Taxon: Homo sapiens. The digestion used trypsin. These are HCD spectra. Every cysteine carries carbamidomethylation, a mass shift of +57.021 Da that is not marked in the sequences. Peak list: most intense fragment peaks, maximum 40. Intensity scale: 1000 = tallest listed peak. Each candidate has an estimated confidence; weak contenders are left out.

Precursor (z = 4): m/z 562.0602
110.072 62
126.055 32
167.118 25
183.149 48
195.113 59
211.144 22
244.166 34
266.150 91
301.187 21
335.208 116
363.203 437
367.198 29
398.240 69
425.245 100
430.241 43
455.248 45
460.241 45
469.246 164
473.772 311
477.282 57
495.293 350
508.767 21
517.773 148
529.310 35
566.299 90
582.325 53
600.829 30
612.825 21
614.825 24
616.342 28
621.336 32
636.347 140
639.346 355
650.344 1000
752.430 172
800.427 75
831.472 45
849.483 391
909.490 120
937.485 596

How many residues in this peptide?
Length: 23 residues.

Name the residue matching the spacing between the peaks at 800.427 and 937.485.
Measured gap 137.058 versus residue mass 137.059: a match to histidine (H).

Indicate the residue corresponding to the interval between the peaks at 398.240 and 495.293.
That is a gap of 97.053, so it matches proline (P) (residue mass 97.053).

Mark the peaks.
244.17 y2+
301.19 y3+
398.24 y4+
495.29 y5+
582.33 y6+
639.35 y7+
752.43 y8+
849.48 y9+
425.25 y9++
473.77 y10++
430.24 b4+
529.31 b5+
616.34 b6+
800.43 b8+
937.49 b9+
469.25 b9++
517.77 b10++
566.30 b11++
614.83 b12++
650.34 b13++
621.34 y7-H2O+
831.47 y9-H2O+
460.24 b9-H2O++
508.77 b10-H2O++
909.49 a9+
167.12 int. PP-CO
183.15 int. PL-CO
195.11 int. PP
211.14 int. PL
266.15 int. PPA
363.20 int. PPPA
110.07 H immonium

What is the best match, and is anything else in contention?
RSSVVSPSHPPPAPPLGSPPGPK, probability 99%

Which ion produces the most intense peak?
The peak at m/z 650.344 belongs to b13++, i.e. the first 13 residues (RSSVVSPSHPPPA), charge 2+.

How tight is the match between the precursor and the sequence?
Taking 562.0577 as the calculated m/z, the error equals +4.5 ppm.